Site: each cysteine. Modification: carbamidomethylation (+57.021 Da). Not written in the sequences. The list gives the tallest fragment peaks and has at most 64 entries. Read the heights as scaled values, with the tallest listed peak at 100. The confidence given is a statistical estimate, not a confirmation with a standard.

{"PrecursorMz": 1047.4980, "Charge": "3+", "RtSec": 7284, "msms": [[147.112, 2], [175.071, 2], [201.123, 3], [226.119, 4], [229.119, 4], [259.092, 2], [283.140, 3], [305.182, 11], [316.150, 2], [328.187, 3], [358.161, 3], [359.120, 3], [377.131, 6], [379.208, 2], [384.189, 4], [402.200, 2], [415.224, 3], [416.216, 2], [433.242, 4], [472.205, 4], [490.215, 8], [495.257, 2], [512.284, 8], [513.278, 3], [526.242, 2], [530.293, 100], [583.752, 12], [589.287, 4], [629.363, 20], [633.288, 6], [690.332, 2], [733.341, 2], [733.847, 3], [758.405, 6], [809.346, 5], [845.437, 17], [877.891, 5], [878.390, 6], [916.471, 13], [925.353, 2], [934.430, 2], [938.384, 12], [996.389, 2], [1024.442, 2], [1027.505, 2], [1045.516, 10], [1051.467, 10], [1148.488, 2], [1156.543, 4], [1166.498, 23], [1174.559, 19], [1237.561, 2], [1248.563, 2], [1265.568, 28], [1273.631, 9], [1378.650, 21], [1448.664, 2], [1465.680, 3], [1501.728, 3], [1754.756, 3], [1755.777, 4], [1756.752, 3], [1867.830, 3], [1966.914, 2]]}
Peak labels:
147.112 → y1+ +K
305.182 → y3+ +GT
433.242 → y4+ +Q
530.293 → y5+ +P
629.363 → y6+ +V
758.405 → y7+ +E
845.437 → y8+ +S
916.471 → y9+ +A
1045.516 → y10+ +E
1174.559 → y11+ +E
1273.631 → y12+ +V
1501.728 → y14+ +DL
379.208 → b4+
809.346 → b8+
938.384 → b9+ +E
1051.467 → b10+ +I
526.242 → b10++
1166.498 → b11+ +D
583.752 → b11++
1265.568 → b12+ +V
633.288 → b12++
1378.650 → b13+ +I
1465.680 → b14+ +S
733.341 → b14++
1754.756 → b17+ +SSD
877.891 → b17++
934.430 → b18++ +L
1966.914 → b19+ +V
415.224 → y4-H2O+
416.216 → y4-NH3+
512.284 → y5-H2O+
1027.505 → y10-H2O+
1156.543 → y11-H2O+
1148.488 → b11-H2O+
175.071 → SS internal
201.123 → IS internal
226.119 → PQ internal
229.119 → ID internal
259.092 → EE internal
283.140 → PQG internal
316.150 → SDL internal
328.187 → IDV internal
358.161 → EID internal
377.131 → SSSD internal
384.189 → PQGT internal
733.847 → b14++ isotope
878.390 → b17++ isotope
Hits:
#1 GIAHGDEEEIDVISSSDLVEEASEVPQGTK [0.99]
Elemental formula: C131H210N34O55
Theoretical neutral mass: 3139.4681 Da
Precursor error: +1.3 ppm
Intensity explained: 89%
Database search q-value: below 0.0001
From protein: Type 2 DNA topoisomerase 6 subunit B (top6B, Q6MJB6)
Taxon: Bdellovibrio bacteriovorus
Order not fixed by the main ion series: G1-H4, G5-E8, G28-T29

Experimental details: Sample details: organism: Bdellovibrio bacteriovorus; material: cells; extract: whole cell extract; method: Q Exactive, HCD, 120 min gradient. Digestion was done with trypsin. Method used for fragmentation: HCD.